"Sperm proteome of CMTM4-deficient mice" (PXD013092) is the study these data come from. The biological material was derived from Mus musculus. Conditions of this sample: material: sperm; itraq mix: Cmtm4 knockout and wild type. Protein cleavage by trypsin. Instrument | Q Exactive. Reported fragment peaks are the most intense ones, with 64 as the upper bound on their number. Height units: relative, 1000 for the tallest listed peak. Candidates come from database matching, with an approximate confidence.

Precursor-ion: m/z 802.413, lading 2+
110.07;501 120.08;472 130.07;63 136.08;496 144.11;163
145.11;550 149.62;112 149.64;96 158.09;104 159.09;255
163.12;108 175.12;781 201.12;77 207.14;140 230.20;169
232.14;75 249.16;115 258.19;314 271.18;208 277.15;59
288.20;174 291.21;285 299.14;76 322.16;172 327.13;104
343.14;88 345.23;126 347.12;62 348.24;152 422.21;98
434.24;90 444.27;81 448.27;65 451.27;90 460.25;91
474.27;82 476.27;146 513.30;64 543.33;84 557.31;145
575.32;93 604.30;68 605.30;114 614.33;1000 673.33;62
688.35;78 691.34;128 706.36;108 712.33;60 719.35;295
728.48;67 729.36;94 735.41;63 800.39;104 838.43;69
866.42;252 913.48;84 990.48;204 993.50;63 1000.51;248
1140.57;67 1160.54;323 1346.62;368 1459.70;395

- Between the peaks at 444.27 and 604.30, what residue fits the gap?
  The gap is 160.03, which matches cysteine (C) with carbamidomethylation, residue mass 160.03.

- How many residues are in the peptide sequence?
  It contains 11 residues.

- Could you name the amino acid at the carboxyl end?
  The residue is arginine (R).

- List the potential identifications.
  * [iTRAQ4plex]-LWC[Carbamidomethyl]SLADYYIR: 90%

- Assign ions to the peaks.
  136.08 Y immonium, 145.11 tag ion, 158.09 y1-17, 159.09 W immonium, 175.12 y1, 201.12 int(SL), 230.20 a1, 249.16 int(YI-28), 258.19 b1, 271.18 y2-17, 277.15 int(YI), 288.20 y2, 299.14 int(YY-28), 327.13 int(YY), 347.12 int(WC[Carbamidomethyl]), 434.24 y3-17, 444.27 b2, 451.27 y3, 604.30 b3, 614.33 y4, 673.33 b4-18, 691.34 b4, 712.33 y5-17, 729.36 y5, 800.39 y6, 913.48 y7, 990.48 b7, 1000.51 y8, 1160.54 y9, 1346.62 y10

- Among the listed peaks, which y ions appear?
  y1, y2, y3, y4, y5, y6, y7, y8, y9 and y10.

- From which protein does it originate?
  Pre-mRNA-splicing factor SYF1 (Xab2, Q9DCD2), residues 258 to 268.